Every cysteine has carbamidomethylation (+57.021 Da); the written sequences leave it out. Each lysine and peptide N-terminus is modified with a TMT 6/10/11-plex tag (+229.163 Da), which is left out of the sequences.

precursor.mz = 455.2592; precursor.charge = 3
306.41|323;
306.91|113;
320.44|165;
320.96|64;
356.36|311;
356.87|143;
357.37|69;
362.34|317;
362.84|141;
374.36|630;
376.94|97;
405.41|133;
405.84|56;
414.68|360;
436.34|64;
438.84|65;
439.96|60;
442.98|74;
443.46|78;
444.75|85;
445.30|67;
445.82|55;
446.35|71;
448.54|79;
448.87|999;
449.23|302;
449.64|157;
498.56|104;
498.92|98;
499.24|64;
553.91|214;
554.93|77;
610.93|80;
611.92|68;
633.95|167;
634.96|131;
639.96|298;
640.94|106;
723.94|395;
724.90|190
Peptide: no confident match
Measured neutral mass: 1362.756 Da

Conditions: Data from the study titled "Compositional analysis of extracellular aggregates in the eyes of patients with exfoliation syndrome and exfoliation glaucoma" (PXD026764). The sample was prepared from Homo sapiens. Sample conditions: material: lens capsule; fraction: 21% acetonitrile elution step. The proteins underwent trypsin digestion. Fragment spectra were generated by CID and measured on Orbitrap Fusion. Expect fragment mass errors of up to 0.5 m/z.